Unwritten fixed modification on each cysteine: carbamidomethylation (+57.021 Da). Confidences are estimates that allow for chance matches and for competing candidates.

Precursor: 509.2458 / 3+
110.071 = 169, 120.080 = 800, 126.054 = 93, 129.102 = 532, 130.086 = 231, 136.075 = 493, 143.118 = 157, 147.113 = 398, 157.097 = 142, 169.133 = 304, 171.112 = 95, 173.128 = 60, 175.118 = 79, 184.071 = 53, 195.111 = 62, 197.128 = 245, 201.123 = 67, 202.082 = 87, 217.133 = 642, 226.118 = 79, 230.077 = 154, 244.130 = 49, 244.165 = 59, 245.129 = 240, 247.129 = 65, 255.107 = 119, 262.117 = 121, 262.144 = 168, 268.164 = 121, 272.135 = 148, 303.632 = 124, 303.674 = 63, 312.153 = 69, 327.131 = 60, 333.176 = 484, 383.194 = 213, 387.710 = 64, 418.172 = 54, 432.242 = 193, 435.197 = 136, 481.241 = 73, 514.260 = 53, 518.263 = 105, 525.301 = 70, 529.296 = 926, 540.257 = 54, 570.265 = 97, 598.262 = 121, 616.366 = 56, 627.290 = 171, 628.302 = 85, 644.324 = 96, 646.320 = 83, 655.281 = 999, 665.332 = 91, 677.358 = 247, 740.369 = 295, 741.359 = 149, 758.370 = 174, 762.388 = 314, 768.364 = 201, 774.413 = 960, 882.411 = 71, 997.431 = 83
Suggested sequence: DRYYGINDPVADK, probability 99%
PTMs: none
Chemical formula: C67H100N18O23
Precursor error: -3.5 ppm
Share of listed intensity explained: 58%
Backbone bonds with an ion: 10 of 12
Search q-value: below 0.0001
Protein: Pre-mRNA-splicing factor RBM22 (RBM22, Q9NW64)
Location: 200-212
Organism: Homo sapiens
Precursor neutral mass: 1524.716 Da
Assigned peaks: [(129.102, "y1-18"), (130.086, "y1-17"), (136.075, "Imm-Y"), (143.118, "int GI-28"), (147.113, "y1"), (169.133, "int PV-28"), (171.112, "int GI"), (197.128, "int PV"), (202.082, "int ND-28"), (230.077, "int ND"), (244.130, "y2-18"), (255.107, "b2-17"), (268.164, "int PVA"), (272.135, "b2"), (312.153, "int DPV"), (327.131, "int YY"), (333.176, "y3"), (383.194, "int DPVA"), (418.172, "b3-17"), (432.242, "y4"), (435.197, "b3"), (529.296, "y5"), (540.257, "int RYYG"), (570.265, "a4"), (598.262, "b4"), (627.290, "y6-17"), (644.324, "y6"), (655.281, "b5"), (740.369, "a6"), (758.370, "y7"), (768.364, "b6"), (882.411, "b7"), (997.431, "b8")]

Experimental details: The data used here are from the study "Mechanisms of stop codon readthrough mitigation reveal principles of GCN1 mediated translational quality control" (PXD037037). Species listed for the study: Caenorhabditis elegans and Homo sapiens. Proteins were digested with trypsin. Instrument = Q Exactive HF; fragmentation = HCD.